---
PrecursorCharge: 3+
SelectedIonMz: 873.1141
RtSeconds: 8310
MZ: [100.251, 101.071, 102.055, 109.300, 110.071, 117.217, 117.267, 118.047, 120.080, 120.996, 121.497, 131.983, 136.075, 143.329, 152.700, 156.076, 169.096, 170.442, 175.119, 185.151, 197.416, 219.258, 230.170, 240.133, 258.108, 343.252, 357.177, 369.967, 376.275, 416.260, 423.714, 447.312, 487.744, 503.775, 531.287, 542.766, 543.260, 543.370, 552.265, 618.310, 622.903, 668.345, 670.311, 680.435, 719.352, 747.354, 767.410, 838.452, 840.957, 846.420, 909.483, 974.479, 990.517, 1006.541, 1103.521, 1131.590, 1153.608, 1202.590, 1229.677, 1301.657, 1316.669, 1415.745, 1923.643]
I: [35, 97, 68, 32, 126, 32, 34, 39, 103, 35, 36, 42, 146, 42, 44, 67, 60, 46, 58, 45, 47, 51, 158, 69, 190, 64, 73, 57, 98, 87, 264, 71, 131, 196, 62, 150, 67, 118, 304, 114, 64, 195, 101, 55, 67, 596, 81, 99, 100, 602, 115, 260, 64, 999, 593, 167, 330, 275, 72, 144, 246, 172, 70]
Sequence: [+229.1629]-LC[+57.0215]DEVQEVVYFPAAVHENLR, 99%
Mods: a TMT 6/10/11-plex tag on the N-terminus and carbamidomethylation on C2; Formula: C114[13C]4H182N29[15N]O35S; Bonds covered: 16 of 19; Protein match: Secernin 3 (SCRN3, A0ABI7ZBR8); Position in protein: 30-49; Precursor neutral mass: 2616.320 Da
Peaks accounted for: imm(Q) = 101.071, imm(E) = 102.055, imm(H) = 110.071, imm(F) = 120.080, imm(Y) = 136.075, int PA = 169.096, y1 = 175.119, cleaved tag = 230.170, int PAA = 240.133, int QE = 258.108, b1 = 343.252, int EVQ = 357.177, y9(2+) = 503.775, y4 = 531.287, b3 = 618.310, y5 = 668.345, b4 = 747.354, y6 = 767.410, y7 = 838.452, b5 = 846.420, y8 = 909.483, b6 = 974.479, y9 = 1006.541, b7 = 1103.521, y10 = 1153.608, b8 = 1202.590, b9 = 1301.657, y11 = 1316.669, y12 = 1415.745

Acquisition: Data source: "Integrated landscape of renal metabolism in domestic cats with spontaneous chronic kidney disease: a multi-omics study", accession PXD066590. This one is from Felis catus. Sample details: material: kidney cortex. Cleavage enzyme: trypsin. The mass spectrometer was Orbitrap Fusion Lumos.